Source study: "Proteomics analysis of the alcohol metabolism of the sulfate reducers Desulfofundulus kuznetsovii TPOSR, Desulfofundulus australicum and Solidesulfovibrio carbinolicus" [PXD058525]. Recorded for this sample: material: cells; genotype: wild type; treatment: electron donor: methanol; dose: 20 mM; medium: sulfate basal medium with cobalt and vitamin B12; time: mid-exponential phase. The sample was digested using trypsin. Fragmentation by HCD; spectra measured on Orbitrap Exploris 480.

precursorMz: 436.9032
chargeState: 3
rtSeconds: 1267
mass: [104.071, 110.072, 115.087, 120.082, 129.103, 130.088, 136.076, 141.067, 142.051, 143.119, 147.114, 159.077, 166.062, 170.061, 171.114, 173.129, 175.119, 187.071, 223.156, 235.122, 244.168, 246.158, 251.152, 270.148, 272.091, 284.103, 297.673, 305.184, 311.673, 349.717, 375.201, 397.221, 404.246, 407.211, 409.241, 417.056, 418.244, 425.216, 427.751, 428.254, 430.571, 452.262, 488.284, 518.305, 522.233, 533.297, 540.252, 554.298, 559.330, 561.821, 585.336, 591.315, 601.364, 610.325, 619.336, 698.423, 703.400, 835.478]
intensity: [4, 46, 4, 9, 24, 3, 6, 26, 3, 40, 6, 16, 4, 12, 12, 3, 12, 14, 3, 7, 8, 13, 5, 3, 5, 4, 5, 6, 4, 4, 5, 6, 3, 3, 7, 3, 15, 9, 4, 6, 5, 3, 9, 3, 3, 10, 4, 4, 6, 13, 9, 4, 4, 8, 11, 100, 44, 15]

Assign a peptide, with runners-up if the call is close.
ADSSIHPLLEAR
Posterior probability: 99%

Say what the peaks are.
110.072	H immonium
159.077	a2
175.119	y1
187.071	b2
223.156	int IH-CO
235.122	int HP
246.158	y2
251.152	int IH
349.717	y6++
375.201	y3
409.241	y7-H2O++
418.244	y7++
425.216	int SSIH
488.284	y4
518.305	y9++
561.821	y10++
601.364	y5
610.325	y11-H2O++
619.336	y11++
698.423	y6
835.478	y7

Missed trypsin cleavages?
None present.

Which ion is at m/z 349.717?
At m/z 349.717: y6++, corresponding to the last 6 residues (PLLEAR), charge 2+.